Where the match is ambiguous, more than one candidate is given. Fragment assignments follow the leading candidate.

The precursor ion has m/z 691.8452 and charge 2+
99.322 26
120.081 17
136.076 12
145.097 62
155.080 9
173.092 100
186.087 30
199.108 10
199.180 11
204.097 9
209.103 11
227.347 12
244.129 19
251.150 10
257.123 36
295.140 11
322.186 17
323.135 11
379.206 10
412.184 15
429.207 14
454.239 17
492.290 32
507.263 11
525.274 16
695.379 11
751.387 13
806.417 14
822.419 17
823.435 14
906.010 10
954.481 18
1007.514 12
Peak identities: 204.097 = y2 | 454.239 = y4 | 525.274 = y5 | 695.379 = y7 | 823.435 = y8 | 954.481 = y9 | 173.092 = b2 | 244.129 = b3 | 429.207 = b5 | 186.087 = y2-H2O | 806.417 = y8-NH3 | 155.080 = b2-H2O | 412.184 = b5-NH3 | 145.097 = a2 | 209.103 = AH internal | 251.150 = HI internal | 257.123 = AAN internal | 322.186 = AHI internal | 379.206 = AVAH internal
Leading candidate: TAANAMQAVAHIAN [0.99]
Monoisotopic mass: 1381.6772 Da
Matched intensity: 68%
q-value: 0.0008
Protein: Elongation factor 3A (YEF3, P16521)
Cleavage: one end was not made by the enzyme
Residues whose order the peaks leave open: T1-A2, N4-A5, A8-V9, H11-I12, A13-N14

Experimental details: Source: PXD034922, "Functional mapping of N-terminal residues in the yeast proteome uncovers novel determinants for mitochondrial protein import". The sample analysed here came from Saccharomyces cerevisiae. Recorded for this sample: strain: BY4741; material: cells; genotype: ARD1-protein A tagged; treatment: bait Ard1p (NatA); extract: IgG affinity purification of translating ribosomes (sel-TRAP). The protease here was trypsin. Mass spectrometer Q Exactive, fragmentation HCD.